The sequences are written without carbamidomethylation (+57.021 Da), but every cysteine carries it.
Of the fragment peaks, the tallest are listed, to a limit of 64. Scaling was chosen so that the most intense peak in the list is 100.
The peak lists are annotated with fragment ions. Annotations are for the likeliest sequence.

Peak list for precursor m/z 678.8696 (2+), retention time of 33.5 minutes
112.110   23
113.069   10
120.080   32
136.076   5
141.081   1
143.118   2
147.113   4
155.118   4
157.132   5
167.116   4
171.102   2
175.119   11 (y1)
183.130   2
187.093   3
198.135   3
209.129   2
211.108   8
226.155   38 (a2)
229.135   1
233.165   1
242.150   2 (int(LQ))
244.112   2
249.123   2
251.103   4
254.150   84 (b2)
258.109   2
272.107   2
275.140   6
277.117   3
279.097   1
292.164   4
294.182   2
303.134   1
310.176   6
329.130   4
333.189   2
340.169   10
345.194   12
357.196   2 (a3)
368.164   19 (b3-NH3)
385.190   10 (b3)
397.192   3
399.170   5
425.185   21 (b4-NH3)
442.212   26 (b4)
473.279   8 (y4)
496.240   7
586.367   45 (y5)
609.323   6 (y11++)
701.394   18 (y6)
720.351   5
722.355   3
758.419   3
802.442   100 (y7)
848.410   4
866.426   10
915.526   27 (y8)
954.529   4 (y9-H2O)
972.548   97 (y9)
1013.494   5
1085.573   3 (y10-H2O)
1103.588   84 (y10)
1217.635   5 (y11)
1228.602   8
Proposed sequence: (+26.02)-LNMGITDLQGLR
Confidence in the match: 75%
Alternative assignments: none
Neutral mass: 1355.725 Da

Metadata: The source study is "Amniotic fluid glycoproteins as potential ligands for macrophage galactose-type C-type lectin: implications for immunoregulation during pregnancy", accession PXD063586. Sample: Homo sapiens. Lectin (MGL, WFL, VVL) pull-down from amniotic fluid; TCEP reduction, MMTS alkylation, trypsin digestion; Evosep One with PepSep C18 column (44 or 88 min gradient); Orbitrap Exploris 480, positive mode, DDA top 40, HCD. The sample: material: amniotic fluid. Digestion of the proteins employed trypsin. Data acquired on Orbitrap Exploris 480.